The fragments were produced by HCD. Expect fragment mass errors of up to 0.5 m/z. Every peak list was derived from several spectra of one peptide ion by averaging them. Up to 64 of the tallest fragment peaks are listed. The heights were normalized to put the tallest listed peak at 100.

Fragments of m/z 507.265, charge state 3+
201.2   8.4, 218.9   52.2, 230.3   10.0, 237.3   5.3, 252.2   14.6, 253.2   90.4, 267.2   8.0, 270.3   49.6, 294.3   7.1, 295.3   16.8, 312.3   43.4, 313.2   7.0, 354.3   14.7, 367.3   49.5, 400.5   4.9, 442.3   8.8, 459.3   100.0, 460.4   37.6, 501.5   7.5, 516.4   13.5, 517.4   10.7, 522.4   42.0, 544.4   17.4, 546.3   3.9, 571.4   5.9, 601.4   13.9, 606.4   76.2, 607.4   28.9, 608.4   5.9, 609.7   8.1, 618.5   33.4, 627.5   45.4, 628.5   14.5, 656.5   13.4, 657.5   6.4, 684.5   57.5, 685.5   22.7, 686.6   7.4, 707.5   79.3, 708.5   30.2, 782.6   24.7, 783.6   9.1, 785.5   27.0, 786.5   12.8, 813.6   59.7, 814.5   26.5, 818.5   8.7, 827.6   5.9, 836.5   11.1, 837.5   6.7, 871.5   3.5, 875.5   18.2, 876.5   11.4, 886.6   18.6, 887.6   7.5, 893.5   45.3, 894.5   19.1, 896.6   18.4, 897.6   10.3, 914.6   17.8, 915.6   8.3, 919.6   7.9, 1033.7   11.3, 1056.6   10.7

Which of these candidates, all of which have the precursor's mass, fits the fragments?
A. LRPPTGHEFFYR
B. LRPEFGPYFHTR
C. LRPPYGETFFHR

Option: C; peptide: LRPPYGETFFHR. Matching b and y ions: 3 for A, 2 for B and 15 for C.

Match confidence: secure
Labelled peaks:
312.3 → y2
459.3 → y3
230.3 → y3 2+
606.4 → y4
707.5 → y5
354.3 → y5 2+
836.5 → y6
893.5 → y7
1056.6 → y8
270.3 → b2
367.3 → b3
627.5 → b5
684.5 → b6
813.6 → b7
914.6 → b8
294.3 → y2-H2O
295.3 → y2-NH3
442.3 → y3-NH3
818.5 → y6-H2O
875.5 → y7-H2O
252.2 → b2-H2O
253.2 → b2-NH3
896.6 → b8-H2O
522.4 → b9-H2O 2+
501.5 → prec-H2O 3+
460.4 → y3 iso1
607.4 → y4 iso1
628.5 → b5 iso1
685.5 → b6 iso1
708.5 → y5 iso1
814.5 → b7 iso1
837.5 → y6 iso1
876.5 → y7-H2O iso1
894.5 → y7 iso1
897.6 → b8-H2O iso1
915.6 → b8 iso1